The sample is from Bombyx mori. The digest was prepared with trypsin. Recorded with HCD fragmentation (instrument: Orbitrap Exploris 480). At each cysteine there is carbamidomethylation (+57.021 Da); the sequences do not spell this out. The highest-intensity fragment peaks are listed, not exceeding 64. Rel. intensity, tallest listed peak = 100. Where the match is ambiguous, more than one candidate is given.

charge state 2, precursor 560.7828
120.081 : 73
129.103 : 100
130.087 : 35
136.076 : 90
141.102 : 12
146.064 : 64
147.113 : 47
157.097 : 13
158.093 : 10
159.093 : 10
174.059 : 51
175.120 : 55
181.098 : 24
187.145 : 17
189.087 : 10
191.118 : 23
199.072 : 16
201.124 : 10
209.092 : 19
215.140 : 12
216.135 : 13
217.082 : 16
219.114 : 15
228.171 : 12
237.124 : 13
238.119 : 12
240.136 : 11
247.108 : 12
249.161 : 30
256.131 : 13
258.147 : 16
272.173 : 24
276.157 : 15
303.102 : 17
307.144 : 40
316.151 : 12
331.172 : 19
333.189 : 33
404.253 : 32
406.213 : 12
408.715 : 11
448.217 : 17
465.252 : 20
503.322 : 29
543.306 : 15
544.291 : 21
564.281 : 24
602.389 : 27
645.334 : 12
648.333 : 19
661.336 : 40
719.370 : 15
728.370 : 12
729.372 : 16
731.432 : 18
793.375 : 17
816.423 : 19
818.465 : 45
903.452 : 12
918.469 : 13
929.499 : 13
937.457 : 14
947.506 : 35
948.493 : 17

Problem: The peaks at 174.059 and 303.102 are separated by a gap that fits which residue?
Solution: The separation is 129.043, consistent with glutamate (E) at residue mass 129.043.

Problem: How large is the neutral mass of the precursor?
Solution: 1119.551 Da, found by subtracting 1.00728 from the m/z and multiplying the difference by 2.

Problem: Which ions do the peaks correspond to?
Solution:
mz,ion
129.103,y1-H2O
130.087,y1-NH3
146.064,a1
147.113,y1
174.059,b1
258.147,y2-H2O
276.157,y2
303.102,b2
316.151,SEV internal
404.253,y3
465.252,y8-H2O++
503.322,y4
602.389,y5
731.432,y6
818.465,y7
929.499,y8-H2O
947.506,y8

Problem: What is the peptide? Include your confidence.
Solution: (ac)-MESEVVKEK
How sure: confident
Not ruled out: nothing close

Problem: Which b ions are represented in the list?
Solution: b1 and b2.

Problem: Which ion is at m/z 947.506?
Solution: The peak at m/z 947.506 is the ion y8, which here means the last 8 residues (ESEVVKEK), charge 1+.

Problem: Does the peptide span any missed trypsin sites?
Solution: 1 altogether: after K7.